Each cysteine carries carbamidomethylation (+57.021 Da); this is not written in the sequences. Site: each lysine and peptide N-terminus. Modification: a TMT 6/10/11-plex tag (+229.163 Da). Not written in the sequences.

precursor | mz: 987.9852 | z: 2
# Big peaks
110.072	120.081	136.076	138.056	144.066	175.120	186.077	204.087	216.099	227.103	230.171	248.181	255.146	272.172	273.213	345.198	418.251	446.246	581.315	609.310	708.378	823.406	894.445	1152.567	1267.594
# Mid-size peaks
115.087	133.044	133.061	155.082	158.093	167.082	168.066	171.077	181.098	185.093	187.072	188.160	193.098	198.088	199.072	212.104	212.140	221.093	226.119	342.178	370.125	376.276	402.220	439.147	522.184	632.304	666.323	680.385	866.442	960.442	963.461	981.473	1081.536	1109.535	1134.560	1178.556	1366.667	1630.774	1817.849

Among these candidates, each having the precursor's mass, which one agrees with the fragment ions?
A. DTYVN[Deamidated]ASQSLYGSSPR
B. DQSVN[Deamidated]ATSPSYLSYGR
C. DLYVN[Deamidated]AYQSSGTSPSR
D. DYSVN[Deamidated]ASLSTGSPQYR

The answer is DTYVN[Deamidated]ASQSLYGSSPR, option A.

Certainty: 98%
Ions assigned: y1 (175.12), y2 (272.17), y6 (666.32), y8 (866.44), y10 (1081.54), y11 (1152.57), y12 (1267.59), y13 (1366.67), y15 (1630.77), b1 (345.20), b2 (446.25), b3 (609.31), b4 (708.38), b5 (823.41), b6 (894.45), b7 (981.47), b8 (1109.54), y1-NH3 (158.09), y2-NH3 (255.15), y3-NH3 (342.18), y11-H2O (1134.56), b7-H2O (963.46), b9-H2O (1178.56), a2 (418.25), a3 (581.32), a4 (680.39), internal SP-H2O (167.08), internal SP (185.09), internal N[Deamidated]A (187.07), internal YG-CO (193.10), internal SQ-H2O (198.09), internal SQ (216.10), internal YG (221.09), imm. Y (136.08), cleaved tag (230.17)